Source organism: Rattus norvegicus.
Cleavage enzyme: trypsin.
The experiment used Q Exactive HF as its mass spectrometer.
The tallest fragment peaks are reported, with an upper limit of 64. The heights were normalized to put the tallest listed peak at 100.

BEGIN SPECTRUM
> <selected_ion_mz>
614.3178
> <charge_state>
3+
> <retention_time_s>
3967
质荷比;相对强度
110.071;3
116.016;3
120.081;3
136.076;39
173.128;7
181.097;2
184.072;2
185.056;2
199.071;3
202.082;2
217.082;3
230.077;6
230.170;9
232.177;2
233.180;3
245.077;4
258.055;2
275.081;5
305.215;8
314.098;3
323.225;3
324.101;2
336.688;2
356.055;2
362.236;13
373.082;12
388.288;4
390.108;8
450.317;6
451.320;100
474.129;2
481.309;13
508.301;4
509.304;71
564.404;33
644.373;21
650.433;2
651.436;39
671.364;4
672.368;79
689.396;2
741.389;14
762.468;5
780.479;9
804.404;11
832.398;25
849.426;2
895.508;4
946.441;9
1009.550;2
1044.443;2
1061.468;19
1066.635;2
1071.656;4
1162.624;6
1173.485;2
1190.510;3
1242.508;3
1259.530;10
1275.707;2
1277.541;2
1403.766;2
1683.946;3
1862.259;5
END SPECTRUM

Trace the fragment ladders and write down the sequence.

With m/z 614.3178 and charge 3+, the precursor has a neutral mass of 1839.932 Da.

The y ladder begins at 19.018 (water plus a proton) and is read from the C-terminus:
y1 451.320: +432.302 = K(+304.21)
y2 564.404: +113.084 = L/I
y3 651.436: +87.032 = S
y4 780.479: +129.043 = E
y5 895.508: +115.029 = D
y6 1009.550: +114.042 = N
Delta (MH+ - last y): 831.39 = a gap, left open

With a proton (1.007) as the starting point, the b ladder from the N-terminus reads:
b1 362.236: +361.229 = G with the terminal +304.21
b2 509.304: +147.068 = F
b3 672.368: +163.064 = Y
b4 832.398: +160.030 = C(+57.02)
b5 946.441: +114.043 = N
b6 1061.468: +115.027 = D
b7 1190.510: +129.042 = E
b8 1277.541: +87.031 = S
Last b -> MH+ - H2O (whole peptide): 545.39 = a gap consistent with K(+304.21) + L/I

The match is the peptide (+304.21)-GFYC(+57.02)NDESIK(+304.21). Its calculated mass is 1839.932 Da. Telling L from I takes more than these masses.

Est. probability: 99%
Fragment assignments: y1 +K(+304.21) at 451.320; y2 +I at 564.404; y3 +S at 651.436; y4 +E at 780.479; y5 +D at 895.508; y6 +N at 1009.550; b1 +(+304.21)-G at 362.236; b2 +F at 509.304; b3 +Y at 672.368; b4 +C(+57.02) at 832.398; b5 +N at 946.441; b6 +D at 1061.468; b7 +E at 1190.510; b8 +S at 1277.541; y4-H2O at 762.468; b6-NH3 at 1044.443; b7-NH3 at 1173.485; b8-H2O at 1259.530; a2 at 481.309; a3 at 644.373; a4 at 804.404; ES-H2O internal at 199.071; ND-CO internal at 202.082; ES internal at 217.082; ND internal at 230.077; DE internal at 245.077; C(+57.02)N internal at 275.081; YC(+57.02) internal at 324.101; C(+57.02)ND internal at 390.108; F immonium at 120.081; Y immonium at 136.076; whole tag at 305.215